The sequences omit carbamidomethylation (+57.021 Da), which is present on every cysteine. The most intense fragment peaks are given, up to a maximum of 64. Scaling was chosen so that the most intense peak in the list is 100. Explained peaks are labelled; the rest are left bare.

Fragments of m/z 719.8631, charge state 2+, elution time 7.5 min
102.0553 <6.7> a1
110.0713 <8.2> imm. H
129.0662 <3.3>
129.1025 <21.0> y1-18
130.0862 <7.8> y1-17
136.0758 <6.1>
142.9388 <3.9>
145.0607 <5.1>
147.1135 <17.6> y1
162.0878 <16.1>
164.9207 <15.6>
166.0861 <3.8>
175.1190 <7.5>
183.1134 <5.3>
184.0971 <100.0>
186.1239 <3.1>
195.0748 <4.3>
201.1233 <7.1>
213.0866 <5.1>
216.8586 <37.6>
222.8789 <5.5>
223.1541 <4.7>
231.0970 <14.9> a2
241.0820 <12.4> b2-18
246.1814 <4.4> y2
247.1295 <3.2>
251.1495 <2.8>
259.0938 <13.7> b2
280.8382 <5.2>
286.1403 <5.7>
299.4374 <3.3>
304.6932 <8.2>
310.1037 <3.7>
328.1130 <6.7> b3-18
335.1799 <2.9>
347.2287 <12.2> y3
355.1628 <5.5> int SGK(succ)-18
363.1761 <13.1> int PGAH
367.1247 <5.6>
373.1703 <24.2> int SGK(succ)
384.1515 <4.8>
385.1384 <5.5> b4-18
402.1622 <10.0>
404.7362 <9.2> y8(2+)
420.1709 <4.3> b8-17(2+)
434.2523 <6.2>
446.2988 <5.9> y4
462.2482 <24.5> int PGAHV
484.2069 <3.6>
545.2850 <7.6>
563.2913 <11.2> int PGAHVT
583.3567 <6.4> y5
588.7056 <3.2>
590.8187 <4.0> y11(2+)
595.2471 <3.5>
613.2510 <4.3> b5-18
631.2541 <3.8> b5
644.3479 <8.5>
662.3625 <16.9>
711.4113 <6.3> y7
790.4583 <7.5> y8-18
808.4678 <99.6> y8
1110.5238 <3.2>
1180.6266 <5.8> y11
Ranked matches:
1. EESGK(succ)PGAHVTVK	99%
Modified residues: succinylation on K5
Precursor error: +1.2 ppm
Intensity explained: 52%
Backbone bonds with an ion: 8 of 12
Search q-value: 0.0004
From protein: Heterogeneous nuclear ribonucleoproteins A2/B1 (Hnrnpa2b1, O88569)
Order not shown by the fragments: S3-K5, G7-A8

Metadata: Taxonomy: Mus musculus. Recorded for this sample: strain: C57BL/6; material: brain tissue; treatment: sham (saline injection); time: 3 days after surgery; extract: succinyllysine-enriched peptides. Digestion was done with trypsin. The mass spectrometer used was Q Exactive HF, with HCD as the fragmentation method.